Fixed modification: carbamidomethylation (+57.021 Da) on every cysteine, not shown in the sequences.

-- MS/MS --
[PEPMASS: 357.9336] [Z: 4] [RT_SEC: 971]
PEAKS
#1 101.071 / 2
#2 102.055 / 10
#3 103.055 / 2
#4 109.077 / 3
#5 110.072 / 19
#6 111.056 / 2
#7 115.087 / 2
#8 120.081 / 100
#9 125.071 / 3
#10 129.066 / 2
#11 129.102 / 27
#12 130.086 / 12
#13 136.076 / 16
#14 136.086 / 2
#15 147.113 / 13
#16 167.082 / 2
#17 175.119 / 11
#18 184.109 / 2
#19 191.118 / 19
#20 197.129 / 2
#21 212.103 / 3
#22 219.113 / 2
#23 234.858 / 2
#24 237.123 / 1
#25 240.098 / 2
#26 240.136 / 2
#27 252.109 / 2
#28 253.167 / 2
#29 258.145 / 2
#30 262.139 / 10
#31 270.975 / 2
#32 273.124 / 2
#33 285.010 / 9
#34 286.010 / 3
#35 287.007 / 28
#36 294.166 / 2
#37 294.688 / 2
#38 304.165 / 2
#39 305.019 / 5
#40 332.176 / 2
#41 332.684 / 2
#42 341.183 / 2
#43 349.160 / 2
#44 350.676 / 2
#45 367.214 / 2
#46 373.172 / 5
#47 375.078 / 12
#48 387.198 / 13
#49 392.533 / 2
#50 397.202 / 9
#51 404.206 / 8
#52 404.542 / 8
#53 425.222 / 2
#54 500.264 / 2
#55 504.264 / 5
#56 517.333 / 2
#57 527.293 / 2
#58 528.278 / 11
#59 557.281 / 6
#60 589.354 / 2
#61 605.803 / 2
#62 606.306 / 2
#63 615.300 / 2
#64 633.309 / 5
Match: FAPNHTKELEDK
Match confidence: near certain
Molecular formula: C63H97N17O21
Monoisotopic mass: 1427.7045 Da
Error: +0.6 ppm
Intensity explained: 61%
Backbone bonds with an ion: 7 of 11
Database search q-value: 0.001
Precursor neutral mass: 1427.705 Da
Marked peaks: 102.055 = E immonium, 110.072 = H immonium, 120.081 = F immonium, 129.102 = y1-H2O, 130.086 = y1-NH3, 147.113 = y1, 184.109 = internal PN-CO, 191.118 = a2, 212.103 = internal PN, 219.113 = b2, 240.136 = internal KE-H2O, 252.109 = internal NH, 258.145 = internal KE, 262.139 = y2, 349.160 = internal PNH, 373.172 = y3-H2O, 404.206 = y10+++, 404.542 = y10+++ 13C, 500.264 = y8++, 504.264 = y4, 557.281 = y9++, 605.803 = y10++, 606.306 = y10++ 13C, 615.300 = y5-H2O, 633.309 = y5

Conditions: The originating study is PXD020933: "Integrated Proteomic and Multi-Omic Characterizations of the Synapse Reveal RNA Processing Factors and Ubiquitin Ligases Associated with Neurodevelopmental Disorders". The study covers Homo sapiens and Mus musculus. The proteins underwent trypsin digestion. Fragmentation by HCD; spectra measured on Q Exactive.